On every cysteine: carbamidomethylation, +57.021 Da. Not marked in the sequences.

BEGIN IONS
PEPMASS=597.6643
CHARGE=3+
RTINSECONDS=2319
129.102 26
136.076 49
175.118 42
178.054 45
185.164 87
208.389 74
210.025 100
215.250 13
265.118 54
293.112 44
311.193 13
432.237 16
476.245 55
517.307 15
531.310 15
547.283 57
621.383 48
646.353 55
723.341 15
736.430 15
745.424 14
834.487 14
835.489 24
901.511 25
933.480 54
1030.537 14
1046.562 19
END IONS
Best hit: EAVTHAGGPLLVVAGAGSGK
How sure: high
Chemical formula: C78H131N23O25
Backbone bonds with an ion: 6 of 19
Protein: ATP-dependent DNA helicase (RAM_04075, A0A9R0NRL6)
Location: 34-53
Organism: Amycolatopsis mediterranei
Fragment ions:
* 129.102 = y1-18
* 476.245 = y6
* 547.283 = y7
* 646.353 = y8
* 723.341 = b8
* 745.424 = y9
* 933.480 = b10
* 1046.562 = b11

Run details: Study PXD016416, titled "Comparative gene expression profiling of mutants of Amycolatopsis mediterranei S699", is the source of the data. Taxonomy: Amycolatopsis mediterranei S699. Recorded for this sample: material: cells. Proteins were cut into peptides with trypsin. Source instrument: Q Exactive.